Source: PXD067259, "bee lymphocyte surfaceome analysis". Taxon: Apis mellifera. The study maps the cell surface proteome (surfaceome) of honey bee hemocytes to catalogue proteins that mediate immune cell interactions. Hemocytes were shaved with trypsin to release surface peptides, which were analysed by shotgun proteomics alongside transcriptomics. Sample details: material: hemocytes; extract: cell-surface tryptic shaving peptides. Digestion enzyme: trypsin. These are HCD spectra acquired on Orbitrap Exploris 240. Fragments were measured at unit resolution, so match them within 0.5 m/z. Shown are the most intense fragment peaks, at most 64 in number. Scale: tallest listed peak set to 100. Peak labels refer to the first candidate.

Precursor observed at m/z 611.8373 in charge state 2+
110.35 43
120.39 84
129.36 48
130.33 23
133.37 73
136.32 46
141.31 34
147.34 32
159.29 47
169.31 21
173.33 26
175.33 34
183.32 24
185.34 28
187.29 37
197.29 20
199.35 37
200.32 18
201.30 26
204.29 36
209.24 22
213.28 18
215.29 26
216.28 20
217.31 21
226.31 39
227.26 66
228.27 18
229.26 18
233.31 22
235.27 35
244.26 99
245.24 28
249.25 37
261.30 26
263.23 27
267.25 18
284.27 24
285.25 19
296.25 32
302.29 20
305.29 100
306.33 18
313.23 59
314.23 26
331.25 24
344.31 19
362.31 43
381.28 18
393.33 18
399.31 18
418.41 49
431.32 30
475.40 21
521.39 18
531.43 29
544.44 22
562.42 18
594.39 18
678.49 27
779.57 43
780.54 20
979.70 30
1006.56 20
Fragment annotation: y(1) at 147.34; y(2) at 204.29; y(3) at 305.29; y(4) at 418.41; y(5) at 531.43; y(6) at 678.49; y(7) at 779.57; y(9) at 979.70; b(2) at 244.26; b(3) at 331.25; b(2)-H2O at 226.31; b(2)-NH3 at 227.26; b(3)-H2O at 313.23; immonium F at 120.39; y(7) M+1 at 780.54
Peptide call: DQSLTFLITGK
Conf.: very strong, 99%
PTMs: none
Molecular formula: C55H91N13O18
Backbone bonds with an ion: 9 of 10
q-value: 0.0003
Precursor neutral mass: 1221.660 Da
Order not shown by the fragments: D1-Q2